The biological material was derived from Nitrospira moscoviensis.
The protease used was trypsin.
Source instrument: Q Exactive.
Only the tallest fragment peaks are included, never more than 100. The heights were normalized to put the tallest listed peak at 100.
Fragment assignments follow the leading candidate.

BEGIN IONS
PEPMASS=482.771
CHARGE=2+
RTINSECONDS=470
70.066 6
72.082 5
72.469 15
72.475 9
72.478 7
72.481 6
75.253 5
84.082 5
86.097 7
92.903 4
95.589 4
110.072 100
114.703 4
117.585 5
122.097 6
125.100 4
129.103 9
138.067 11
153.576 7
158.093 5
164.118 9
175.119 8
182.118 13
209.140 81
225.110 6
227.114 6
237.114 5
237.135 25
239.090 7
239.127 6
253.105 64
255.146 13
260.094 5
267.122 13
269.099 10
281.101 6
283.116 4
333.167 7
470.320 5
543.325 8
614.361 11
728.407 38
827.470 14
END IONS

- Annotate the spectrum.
  immonium P 70.07; immonium V 72.08; immonium L/I 86.10; immonium H 110.07; y1-NH3 158.09; y1 175.12; a2 209.14; b2 237.14; y2-NH3 255.15; b3-H2O 333.17; y5 543.33; y6 614.36; y7 728.41; y8 827.47

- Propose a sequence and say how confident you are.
  HVNALSAPR (99%)

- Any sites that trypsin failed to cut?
  No missed sites.